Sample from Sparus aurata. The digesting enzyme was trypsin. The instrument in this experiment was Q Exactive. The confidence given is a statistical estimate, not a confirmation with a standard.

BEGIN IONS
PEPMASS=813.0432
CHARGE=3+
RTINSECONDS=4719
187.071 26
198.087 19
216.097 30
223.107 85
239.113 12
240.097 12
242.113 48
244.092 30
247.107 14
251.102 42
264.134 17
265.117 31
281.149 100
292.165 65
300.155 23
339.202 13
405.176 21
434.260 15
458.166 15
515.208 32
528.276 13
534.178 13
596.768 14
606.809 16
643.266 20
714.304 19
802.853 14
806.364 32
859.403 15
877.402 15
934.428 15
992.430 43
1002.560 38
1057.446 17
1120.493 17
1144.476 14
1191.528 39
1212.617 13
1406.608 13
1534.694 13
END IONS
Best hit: GEYKPSGSADQASQQSLYTASYV
Reliability: probable, 90%
Other contenders: none in contention
Modified residues: none
Formula: C105H157N27O40
Calculated mass: 2436.1081 Da
Matched intensity: 44%
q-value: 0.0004
Protein: Fructose-bisphosphate aldolase B (aldob, P53447)
Taxon: Sparus aurata
Measured neutral mass: 2436.108 Da
Specificity: one end was not made by the enzyme
Order not fixed by the main ion series: G1-E2, Y3-S8, S13-Q14, S16-S21, Y22-V23
Annotated peaks:
| m/z | ion |
|---|---|
| 281.149 | y2 +YV |
| 187.071 | b2 +GE |
| 806.364 | b8 |
| 877.402 | b9 +A |
| 992.430 | b10 +D |
| 1120.493 | b11 +Q |
| 1191.528 | b12 +A |
| 1406.608 | b14 +SQ |
| 1534.694 | b15 +Q |
| 859.403 | b9-H2O |
| 802.853 | b16-NH3++ |
| 198.087 | int. GSA-H2O |
| 216.097 | int. GSA |
| 242.113 | int. PSG |
| 515.208 | int. PSGSAD |